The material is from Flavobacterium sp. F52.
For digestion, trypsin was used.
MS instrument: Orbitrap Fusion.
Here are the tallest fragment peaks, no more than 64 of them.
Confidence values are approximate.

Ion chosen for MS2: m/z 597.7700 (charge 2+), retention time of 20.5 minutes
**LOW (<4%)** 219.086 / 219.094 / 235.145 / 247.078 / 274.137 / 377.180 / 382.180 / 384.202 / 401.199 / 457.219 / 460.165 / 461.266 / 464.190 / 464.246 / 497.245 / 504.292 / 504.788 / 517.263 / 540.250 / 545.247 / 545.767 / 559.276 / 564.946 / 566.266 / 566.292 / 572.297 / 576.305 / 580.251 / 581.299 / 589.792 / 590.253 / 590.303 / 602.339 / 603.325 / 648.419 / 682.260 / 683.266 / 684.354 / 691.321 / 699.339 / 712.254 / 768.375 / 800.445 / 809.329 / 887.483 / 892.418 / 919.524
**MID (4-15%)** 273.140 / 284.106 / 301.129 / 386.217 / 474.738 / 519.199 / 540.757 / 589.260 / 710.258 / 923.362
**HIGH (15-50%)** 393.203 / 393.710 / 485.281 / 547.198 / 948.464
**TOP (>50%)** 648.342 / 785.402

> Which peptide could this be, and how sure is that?
DMYHYVNPR (0.99)

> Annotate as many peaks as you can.
247.078: b(2)+, 301.129: YH internal, 377.180: YVN internal, 386.217: y(3)+, 393.203: y(6)++, 464.190: YHY internal, 474.738: y(7)++, 485.281: y(4)+, 519.199: a(4)+, 540.250: y(8)++, 547.198: b(4)+, 589.260: precursor-NH3++, 648.342: y(5)+, 682.260: a(5)+, 710.258: b(5)+, 768.375: y(6)-NH3+, 785.402: y(6)+, 809.329: b(6)+, 923.362: b(7)+, 948.464: y(7)+